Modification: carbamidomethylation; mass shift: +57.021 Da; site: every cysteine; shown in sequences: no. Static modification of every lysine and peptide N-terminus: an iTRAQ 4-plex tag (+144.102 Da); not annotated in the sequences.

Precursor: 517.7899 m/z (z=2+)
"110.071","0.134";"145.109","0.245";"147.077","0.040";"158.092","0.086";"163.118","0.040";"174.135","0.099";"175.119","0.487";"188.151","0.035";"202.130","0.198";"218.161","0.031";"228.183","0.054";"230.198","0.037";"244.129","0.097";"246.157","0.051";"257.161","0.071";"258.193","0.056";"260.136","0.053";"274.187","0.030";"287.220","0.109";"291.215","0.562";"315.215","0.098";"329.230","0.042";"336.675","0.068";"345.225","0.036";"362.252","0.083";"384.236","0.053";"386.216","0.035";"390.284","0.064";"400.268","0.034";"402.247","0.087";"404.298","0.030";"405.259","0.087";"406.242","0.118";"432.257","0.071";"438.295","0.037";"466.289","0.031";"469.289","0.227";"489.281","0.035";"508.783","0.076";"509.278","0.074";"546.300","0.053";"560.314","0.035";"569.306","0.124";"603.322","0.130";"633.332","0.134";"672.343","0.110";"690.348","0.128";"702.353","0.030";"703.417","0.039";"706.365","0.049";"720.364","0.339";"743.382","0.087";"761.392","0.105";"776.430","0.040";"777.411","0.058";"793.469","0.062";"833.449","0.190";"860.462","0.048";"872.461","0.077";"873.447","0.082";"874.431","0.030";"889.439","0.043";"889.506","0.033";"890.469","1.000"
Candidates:
1) GLSSNSAVR, probability 0.99
Mods: only the fixed ones
Theoretical neutral mass: 1033.5638 Da
Mass error: +1.4 ppm
Matched intensity: 46%
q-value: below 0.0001
Measured neutral mass: 1033.565 Da
Stretches of unproven order: none
Peak labels:
"110.071","0.134" ?;"145.109","0.245" cleaved tag;"147.077","0.040" ?;"158.092","0.086" y1-NH3;"163.118","0.040" ?;"174.135","0.099" a1;"175.119","0.487" y1;"188.151","0.035" ?;"202.130","0.198" b1;"218.161","0.031" ?;"228.183","0.054" ?;"230.198","0.037" ?;"244.129","0.097" ?;"246.157","0.051" ?;"257.161","0.071" y2-NH3;"258.193","0.056" ?;"260.136","0.053" ?;"274.187","0.030" y2;"287.220","0.109" a2;"291.215","0.562" ?;"315.215","0.098" b2;"329.230","0.042" ?;"336.675","0.068" ?;"345.225","0.036" y3;"362.252","0.083" ?;"384.236","0.053" b3-H2O;"386.216","0.035" ?;"390.284","0.064" ?;"400.268","0.034" ?;"402.247","0.087" b3;"404.298","0.030" ?;"405.259","0.087" ?;"406.242","0.118" ?;"432.257","0.071" y4;"438.295","0.037" ?;"466.289","0.031" ?;"469.289","0.227" ?;"489.281","0.035" b4;"508.783","0.076" precursor-H2O(2+);"509.278","0.074" precursor-NH3(2+);"546.300","0.053" y5;"560.314","0.035" ?;"569.306","0.124" ?;"603.322","0.130" b5;"633.332","0.134" y6;"672.343","0.110" b6-H2O;"690.348","0.128" b6;"702.353","0.030" y7-H2O;"703.417","0.039" ?;"706.365","0.049" ?;"720.364","0.339" y7;"743.382","0.087" b7-H2O;"761.392","0.105" b7;"776.430","0.040" ?;"777.411","0.058" ?;"793.469","0.062" ?;"833.449","0.190" y8;"860.462","0.048" b8;"872.461","0.077" ?;"873.447","0.082" ?;"874.431","0.030" ?;"889.439","0.043" ?;"889.506","0.033" ?;"890.469","1.000" ?

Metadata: Sample: Mus musculus. The sample: material: sperm; itraq mix: Cmtm4 knockout and wild type. Peptides were generated by digestion with trypsin. Instrument = Q Exactive.